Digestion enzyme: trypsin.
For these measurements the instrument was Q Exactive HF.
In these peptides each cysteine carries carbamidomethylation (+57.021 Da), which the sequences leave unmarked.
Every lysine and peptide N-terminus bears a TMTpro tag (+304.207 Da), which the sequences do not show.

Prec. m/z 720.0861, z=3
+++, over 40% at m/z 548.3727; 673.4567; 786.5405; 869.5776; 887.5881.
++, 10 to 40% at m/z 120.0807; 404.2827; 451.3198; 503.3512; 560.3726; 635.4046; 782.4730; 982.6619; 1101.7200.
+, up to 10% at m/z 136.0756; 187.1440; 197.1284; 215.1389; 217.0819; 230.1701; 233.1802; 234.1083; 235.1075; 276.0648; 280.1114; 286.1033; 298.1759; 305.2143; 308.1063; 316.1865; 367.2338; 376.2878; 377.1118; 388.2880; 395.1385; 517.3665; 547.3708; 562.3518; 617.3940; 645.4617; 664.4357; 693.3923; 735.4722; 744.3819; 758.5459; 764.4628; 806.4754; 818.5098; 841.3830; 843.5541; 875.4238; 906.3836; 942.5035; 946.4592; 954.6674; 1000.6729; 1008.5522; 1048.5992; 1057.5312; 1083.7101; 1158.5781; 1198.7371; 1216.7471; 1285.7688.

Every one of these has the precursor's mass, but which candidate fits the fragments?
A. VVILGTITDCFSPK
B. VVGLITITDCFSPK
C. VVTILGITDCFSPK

VVGLITITDCFSPK, labeled B. A count of matched b and y ions gives 14 for A, 16 for B and 13 for C.

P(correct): 99%
What each peak is: 451.3198: y(1); 548.3727: y(2); 635.4046: y(3); 782.4730: y(4); 942.5035: y(5); 1057.5312: y(6); 1158.5781: y(7); 404.2827: b(1); 503.3512: b(2); 560.3726: b(3); 673.4567: b(4); 786.5405: b(5); 887.5881: b(6); 1000.6729: b(7); 1101.7200: b(8); 1216.7471: b(9); 617.3940: y(3)-18; 764.4628: y(4)-18; 869.5776: b(6)-18; 982.6619: b(7)-18; 1083.7101: b(8)-18; 1198.7371: b(9)-18; 376.2878: a(1); 645.4617: a(4); 758.5459: a(5); 187.1440: int(IT-28); 197.1284: int(IT-18); 215.1389: int(IT); 217.0819: int(TD); 235.1075: int(FS); 276.0648: int(DC); 280.1114: int(CF-28); 298.1759: int(TIT-18); 308.1063: int(CF); 316.1865: int(TIT); 377.1118: int(TDC); 395.1385: int(CFS); 120.0807: immonium F; 305.2143: cleaved tag